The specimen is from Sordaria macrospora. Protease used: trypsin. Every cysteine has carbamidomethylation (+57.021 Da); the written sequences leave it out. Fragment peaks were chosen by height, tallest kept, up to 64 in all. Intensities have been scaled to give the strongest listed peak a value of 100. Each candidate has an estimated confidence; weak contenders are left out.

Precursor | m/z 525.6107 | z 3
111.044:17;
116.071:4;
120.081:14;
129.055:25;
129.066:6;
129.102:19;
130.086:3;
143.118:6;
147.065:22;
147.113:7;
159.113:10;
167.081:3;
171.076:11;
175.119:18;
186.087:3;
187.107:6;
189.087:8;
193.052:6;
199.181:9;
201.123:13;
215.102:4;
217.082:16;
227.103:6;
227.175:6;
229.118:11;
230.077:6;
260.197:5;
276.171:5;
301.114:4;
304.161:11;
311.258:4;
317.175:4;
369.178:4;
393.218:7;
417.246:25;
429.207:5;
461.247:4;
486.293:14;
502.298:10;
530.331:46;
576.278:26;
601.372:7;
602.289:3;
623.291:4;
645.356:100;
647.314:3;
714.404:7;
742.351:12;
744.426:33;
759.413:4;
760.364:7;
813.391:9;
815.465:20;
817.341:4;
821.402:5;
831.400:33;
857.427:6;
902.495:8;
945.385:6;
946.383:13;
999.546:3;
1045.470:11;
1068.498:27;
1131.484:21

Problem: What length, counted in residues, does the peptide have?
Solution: Its length is 14 residues.

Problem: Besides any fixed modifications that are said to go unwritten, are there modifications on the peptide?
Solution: No, nothing to report.

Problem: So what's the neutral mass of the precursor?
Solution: Applying (m/z − 1.00728) × 3 yields 1573.810 Da.

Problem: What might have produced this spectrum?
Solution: FKNADPSAVDLLER
Probability: 99%

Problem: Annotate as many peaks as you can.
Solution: 120.08 immonium F; 175.12 y(1); 186.09 int NA; 187.11 int VD-CO; 199.18 int LL-CO; 201.12 int DL-CO; 215.10 int VD; 227.18 int LL; 229.12 int DL; 276.17 b(2); 301.11 int NAD; 304.16 y(2); 417.25 y(3); 429.21 int KNAD; 461.25 b(4); 530.33 y(4); 576.28 b(5); 645.36 y(5); 742.35 b(7)-H2O; 744.43 y(6); 760.36 b(7); 813.39 b(8)-H2O; 815.47 y(7); 831.40 b(8); 902.50 y(8); 999.55 y(9)

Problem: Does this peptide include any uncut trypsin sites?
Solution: The number of missed sites is 1: after K2.

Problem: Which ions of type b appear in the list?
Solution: b2, b4, b5, b7 and b8.